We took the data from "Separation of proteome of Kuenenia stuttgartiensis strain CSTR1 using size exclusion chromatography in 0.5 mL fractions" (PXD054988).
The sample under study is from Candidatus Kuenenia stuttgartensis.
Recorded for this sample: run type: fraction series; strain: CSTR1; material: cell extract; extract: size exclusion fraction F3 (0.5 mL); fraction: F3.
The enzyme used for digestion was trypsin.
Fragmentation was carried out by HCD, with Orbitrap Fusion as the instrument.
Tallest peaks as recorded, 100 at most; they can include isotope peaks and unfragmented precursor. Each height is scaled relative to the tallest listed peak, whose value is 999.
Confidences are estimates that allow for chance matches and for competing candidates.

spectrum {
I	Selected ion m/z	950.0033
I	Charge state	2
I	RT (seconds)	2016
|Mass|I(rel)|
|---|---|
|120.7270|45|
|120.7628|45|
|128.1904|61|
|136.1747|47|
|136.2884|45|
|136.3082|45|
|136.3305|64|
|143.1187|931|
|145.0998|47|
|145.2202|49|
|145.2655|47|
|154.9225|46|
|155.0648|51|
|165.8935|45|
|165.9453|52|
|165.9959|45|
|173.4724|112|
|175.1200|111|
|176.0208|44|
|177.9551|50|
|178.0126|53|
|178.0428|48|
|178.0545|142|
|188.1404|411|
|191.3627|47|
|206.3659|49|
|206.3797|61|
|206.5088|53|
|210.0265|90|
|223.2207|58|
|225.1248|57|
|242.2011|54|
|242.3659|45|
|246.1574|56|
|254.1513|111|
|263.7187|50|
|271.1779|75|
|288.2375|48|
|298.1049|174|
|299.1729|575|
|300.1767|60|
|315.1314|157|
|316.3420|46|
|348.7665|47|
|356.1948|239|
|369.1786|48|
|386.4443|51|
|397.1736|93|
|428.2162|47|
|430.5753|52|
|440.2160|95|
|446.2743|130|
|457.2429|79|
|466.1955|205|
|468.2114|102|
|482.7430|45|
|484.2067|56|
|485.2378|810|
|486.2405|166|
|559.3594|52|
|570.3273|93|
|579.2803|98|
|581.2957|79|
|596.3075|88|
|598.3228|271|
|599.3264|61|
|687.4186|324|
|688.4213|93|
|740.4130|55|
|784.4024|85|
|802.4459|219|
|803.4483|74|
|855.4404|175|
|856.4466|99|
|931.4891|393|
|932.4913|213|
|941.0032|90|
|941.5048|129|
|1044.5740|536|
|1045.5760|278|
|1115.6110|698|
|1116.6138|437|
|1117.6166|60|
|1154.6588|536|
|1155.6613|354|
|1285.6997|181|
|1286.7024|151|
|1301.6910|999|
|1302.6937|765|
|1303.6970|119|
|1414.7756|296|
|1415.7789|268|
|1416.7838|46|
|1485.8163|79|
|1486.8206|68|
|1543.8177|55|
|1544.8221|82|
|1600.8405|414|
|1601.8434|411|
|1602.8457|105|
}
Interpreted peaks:
ion	m/z
y1	175.1200
y2	246.1574
y4	446.2743
y5	559.3594
y6	687.4186
y7	802.4459
y8	931.4891
y9	1044.5740
y10	1115.6110
y11	1301.6910
y12	1414.7756
y13	1543.8177
y14	1600.8405
b2	299.1729
b3	356.1948
b4	485.2378
b5	598.3228
b6	784.4024
b7	855.4404
y8-H2O++	457.2429
b4-NH3	468.2114
b5-NH3	581.2957
a1	143.1187
a2	271.1779
a5	570.3273
precursor-H2O++	941.0032
int(QGE)	315.1314
int(QGEI)	428.2162
int(GEIW)	486.2405
b2 13C	300.1767
b5 13C	599.3264
y6 13C	688.4213
y7 13C	803.4483
b7 13C	856.4466
y8 13C	932.4913
precursor-H2O++ 13C	941.5048
y9 13C	1045.5760
y10 13C	1116.6138
y10 13C2	1117.6166
y11 13C	1302.6937
y11 13C2	1303.6970
y12 13C	1415.7789
y12 13C2	1416.7838
y13 13C	1544.8221
y14 13C	1601.8434
y14 13C2	1602.8457
Interpretation: [Carbamidomethyl]-LQGEIWALEDQLSLAR
Confidence: 65%
Alternatives: none found
Neutral mass: 1897.992 Da